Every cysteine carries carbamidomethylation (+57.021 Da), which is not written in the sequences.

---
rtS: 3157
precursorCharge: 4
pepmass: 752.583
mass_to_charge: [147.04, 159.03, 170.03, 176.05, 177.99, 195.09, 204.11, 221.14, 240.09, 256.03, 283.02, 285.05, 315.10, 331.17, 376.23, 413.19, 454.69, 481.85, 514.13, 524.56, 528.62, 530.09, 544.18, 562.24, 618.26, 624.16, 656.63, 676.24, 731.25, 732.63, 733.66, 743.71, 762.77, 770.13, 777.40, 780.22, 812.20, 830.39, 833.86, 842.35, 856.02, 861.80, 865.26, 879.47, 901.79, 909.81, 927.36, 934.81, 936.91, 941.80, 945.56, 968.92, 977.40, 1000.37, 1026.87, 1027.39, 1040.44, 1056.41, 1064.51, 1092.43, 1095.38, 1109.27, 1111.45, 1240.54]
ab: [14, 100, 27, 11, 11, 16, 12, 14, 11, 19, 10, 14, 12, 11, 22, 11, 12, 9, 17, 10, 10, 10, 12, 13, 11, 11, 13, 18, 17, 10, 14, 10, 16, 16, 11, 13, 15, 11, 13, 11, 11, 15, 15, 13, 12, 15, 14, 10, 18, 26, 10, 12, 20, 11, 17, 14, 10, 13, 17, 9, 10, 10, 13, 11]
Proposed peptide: SSWQEGDTYACVVM[Oxidation]HEALHNHYTQK (0.95)
Modified residues: oxidation on M14; Elemental formula: C129H187N37O43S2; Monoisotopic mass: 3006.3025 Da; Bond coverage: 13 of 24; Residues the ladder does not order: S1-E5, G6-Y9, M14-H15, H19-N20, H21-Y22, T23-Q24
Fragment assignments: y1 at 147.04, immonium W at 159.03, y3 at 376.23, b5 at 618.26, y5 at 676.24, y12^2 at 762.77, y13^2 at 812.20, y14^2 at 861.80, y7 at 927.36, y15^2 at 941.80, y16^2 at 977.40, y8 at 1040.44, b19^2 or y18^2 at 1109.27, y9 at 1111.45, y10 at 1240.54

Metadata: Protease: trypsin. The fragments were produced by HCD. The fragment scans are low resolution (about ±0.5 m/z).